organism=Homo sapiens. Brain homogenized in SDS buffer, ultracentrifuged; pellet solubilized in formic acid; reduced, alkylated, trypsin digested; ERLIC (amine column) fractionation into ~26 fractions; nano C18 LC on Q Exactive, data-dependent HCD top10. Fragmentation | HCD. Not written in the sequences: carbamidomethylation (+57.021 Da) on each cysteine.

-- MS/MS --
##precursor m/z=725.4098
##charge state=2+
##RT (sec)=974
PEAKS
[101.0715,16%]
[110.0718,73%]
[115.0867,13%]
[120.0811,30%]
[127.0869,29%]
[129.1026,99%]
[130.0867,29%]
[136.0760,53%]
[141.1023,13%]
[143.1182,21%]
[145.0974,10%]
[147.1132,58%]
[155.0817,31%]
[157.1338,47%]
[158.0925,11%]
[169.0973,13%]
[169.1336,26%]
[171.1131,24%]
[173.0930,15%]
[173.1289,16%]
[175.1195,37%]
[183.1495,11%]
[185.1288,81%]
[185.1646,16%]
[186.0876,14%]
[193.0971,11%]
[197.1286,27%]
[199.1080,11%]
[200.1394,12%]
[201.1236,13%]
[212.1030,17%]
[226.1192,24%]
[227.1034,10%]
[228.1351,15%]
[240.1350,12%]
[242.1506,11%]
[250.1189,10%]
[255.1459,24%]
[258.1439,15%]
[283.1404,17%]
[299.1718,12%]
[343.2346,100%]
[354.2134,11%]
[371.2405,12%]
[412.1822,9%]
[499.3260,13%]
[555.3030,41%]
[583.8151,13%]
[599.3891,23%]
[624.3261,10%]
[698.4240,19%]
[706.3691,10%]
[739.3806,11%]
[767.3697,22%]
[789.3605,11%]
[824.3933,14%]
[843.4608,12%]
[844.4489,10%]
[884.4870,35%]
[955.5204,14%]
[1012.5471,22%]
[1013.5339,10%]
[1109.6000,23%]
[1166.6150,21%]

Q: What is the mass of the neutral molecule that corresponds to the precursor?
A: 1448.805 Da, found by subtracting 1.00728 from the m/z and multiplying the difference by 2.

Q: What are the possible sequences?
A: LAVGPGAGEAQGVPVK
Conf.: confident, 99%
Next best: none close

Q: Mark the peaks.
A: {"imm(Q)": 101.0715, "y1-H2O": 129.1026, "y1-NH3": 130.0867, "y1": 147.1132, "a2": 157.1338, "b2": 185.1288, "internal GAG": 186.0876, "internal GPG": 212.1030, "internal PGA": 226.1192, "internal AVG": 228.1351, "internal GPGA": 283.1404, "y3": 343.2346, "internal PGAGE": 412.1822, "y5": 499.3260, "y12(2+)": 555.3030, "y13(2+)": 583.8151, "y7": 698.4240, "y9": 884.4870, "y10": 955.5204, "y11": 1012.5471, "y12": 1109.6000, "y13": 1166.6150}

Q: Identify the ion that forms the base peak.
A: The peak at m/z 343.2346 belongs to y3, i.e. the last 3 residues (PVK), charge 1+.

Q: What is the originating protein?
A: Plexin-B1 (PLXNB1, O43157), residues 1755 to 1770.

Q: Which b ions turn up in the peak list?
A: b2.